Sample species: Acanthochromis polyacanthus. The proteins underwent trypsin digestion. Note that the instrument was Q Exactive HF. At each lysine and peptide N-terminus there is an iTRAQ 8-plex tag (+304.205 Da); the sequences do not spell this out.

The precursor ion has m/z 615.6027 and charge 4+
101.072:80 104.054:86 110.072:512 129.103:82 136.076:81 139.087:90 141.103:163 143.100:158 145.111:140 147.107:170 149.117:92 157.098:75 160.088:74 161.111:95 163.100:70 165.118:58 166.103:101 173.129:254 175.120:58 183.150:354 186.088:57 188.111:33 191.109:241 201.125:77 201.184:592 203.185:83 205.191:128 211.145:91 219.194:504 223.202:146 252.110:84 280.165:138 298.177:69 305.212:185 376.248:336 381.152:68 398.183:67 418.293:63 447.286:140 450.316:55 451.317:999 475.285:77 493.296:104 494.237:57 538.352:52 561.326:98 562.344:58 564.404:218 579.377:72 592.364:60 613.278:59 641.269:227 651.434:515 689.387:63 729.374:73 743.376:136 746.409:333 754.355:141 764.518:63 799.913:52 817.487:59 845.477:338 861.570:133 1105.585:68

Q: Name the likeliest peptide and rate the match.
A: AANQGVPYHNELPISLK (confidence 99%)

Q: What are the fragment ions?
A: y1 (451.317); y3 (651.434); Imm-H (110.072); internal-LP-CO (183.150); b6 (845.477); b1 (376.248); b5 (746.409); internal-IS-CO (173.129); internal-PYHNE (641.269); y2 (564.404); tag ion (305.212); internal-PYHNEL (754.355); b2 (447.286); internal-PIS-H2O (280.165); b11++ (743.376); y5 (861.570); b3 (561.326); internal-LP (211.145); internal-HN (252.110); internal-GV-CO (129.103); Imm-Y (136.076); Imm-Q (101.072); internal-IS (201.125); internal-GV (157.098); internal-PIS (298.177); internal-HNE (381.152); b8 (1105.585); internal-PYH (398.183); b4 (689.387); y4 (764.518); a6 (817.487); internal-AN (186.088); internal-HNEL (494.237); b12++ (799.913)